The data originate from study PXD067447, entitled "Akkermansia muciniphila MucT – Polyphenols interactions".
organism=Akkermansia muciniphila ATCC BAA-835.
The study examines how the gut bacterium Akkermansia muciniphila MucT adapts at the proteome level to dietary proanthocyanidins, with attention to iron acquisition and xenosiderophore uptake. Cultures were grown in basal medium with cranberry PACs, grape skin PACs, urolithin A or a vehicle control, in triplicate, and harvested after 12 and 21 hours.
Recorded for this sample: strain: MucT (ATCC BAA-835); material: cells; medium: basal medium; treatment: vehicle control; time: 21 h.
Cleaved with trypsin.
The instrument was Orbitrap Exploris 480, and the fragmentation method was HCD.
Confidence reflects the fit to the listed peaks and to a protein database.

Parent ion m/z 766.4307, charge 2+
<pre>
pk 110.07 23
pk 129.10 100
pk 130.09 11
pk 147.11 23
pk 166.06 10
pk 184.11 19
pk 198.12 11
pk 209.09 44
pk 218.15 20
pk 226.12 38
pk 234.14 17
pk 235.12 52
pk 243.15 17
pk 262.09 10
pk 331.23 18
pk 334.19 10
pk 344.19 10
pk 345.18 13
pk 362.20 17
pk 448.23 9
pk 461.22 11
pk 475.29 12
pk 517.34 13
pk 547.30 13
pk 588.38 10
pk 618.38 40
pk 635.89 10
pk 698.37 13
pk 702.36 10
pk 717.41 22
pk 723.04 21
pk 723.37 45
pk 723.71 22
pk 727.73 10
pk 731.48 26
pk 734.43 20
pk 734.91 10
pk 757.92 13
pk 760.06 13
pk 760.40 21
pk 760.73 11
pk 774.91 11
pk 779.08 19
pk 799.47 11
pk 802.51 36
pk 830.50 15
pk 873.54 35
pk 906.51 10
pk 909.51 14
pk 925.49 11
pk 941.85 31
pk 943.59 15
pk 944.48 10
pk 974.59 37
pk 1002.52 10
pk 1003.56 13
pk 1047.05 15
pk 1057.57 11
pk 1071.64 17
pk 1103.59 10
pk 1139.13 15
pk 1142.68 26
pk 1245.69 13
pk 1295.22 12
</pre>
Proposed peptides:
  M[Oxidation]NKAQLIELIQSK: 0.99
PTMs: oxidation on M1
Monoisotopic mass: 1530.8440 Da
Error: +1.9 ppm
Intensity explained: 32%
Cleavages seen: 11 of 12
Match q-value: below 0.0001
Source protein: Histone family protein DNA-binding protein (Amuc_1896, B2UNJ4)
Protein positions: 1-13
Precursor neutral mass: 1530.847 Da
Stretches of unproven order: M1-N2
Matched peaks: 129.10 = y1-H2O; 130.09 = y1-NH3; 147.11 = y1; 234.14 = y2; 262.09 = b2; 344.19 = y3-H2O; 345.18 = y3-NH3; 362.20 = y3; 461.22 = b4; 475.29 = y4; 588.38 = y5; 635.89 = y11++; 702.36 = b6; 717.41 = y6; 734.43 = precursor-CH4SO++; 757.92 = precursor-NH3++; 830.50 = y7; 943.59 = y8; 1057.57 = b9; 1071.64 = y9; 1142.68 = y10
Apparently also in the isolation window: NKPHVNVGTIGHVDHGKTSLTAAITSVLAK (4+, m/z 767.18): 218.15 = y2; 243.15 = b2; 331.23 = y3; 517.34 = y5; 618.38 = y6; 802.51 = y8; 873.54 = y9; 974.59 = y10